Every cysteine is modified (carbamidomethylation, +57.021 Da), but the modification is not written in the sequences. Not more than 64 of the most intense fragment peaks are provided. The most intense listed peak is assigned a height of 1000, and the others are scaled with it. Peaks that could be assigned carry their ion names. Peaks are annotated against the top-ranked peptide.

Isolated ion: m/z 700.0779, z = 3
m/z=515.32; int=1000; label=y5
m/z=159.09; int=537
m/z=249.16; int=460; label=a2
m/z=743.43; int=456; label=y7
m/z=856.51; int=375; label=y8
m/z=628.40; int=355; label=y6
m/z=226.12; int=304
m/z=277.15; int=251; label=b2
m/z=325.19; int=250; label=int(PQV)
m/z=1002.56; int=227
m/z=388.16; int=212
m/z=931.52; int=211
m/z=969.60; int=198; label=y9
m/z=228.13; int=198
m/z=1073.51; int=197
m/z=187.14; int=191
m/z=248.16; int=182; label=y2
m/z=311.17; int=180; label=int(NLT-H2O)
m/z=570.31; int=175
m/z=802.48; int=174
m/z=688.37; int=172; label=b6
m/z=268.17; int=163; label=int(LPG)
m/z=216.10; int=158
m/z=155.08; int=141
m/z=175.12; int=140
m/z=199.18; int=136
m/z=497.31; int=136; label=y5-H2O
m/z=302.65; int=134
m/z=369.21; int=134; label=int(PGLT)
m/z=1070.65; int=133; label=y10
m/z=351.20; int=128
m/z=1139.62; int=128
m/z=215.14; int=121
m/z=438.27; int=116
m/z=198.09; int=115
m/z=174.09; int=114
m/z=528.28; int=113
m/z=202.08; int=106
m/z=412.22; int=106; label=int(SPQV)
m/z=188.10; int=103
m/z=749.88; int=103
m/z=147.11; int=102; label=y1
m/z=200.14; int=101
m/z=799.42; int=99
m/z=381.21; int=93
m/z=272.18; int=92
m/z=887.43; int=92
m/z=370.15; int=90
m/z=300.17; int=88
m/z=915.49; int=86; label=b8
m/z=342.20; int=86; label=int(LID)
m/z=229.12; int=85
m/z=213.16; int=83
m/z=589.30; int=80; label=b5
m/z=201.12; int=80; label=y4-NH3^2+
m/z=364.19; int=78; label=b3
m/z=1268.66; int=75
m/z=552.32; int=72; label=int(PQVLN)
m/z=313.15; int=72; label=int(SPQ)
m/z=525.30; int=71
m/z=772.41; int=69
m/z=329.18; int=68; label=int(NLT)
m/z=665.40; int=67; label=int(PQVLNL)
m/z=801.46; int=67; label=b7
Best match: IYSPQVLNLTLIDLPGLTK
Confidence: very high
Mods: none
Matched intensity: 50%
Source protein: dynamin GTPase (EmuJ_000105900, A0A087VYT3)
Observed mass: 2097.212 Da
Order not shown by the fragments: I1-Y2, P4-Q5, P15-L17

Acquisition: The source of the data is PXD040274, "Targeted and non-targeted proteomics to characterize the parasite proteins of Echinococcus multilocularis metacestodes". Source organism: Echinococcus multilocularis. Protease for the digest: trypsin. Fragmentation method: HCD.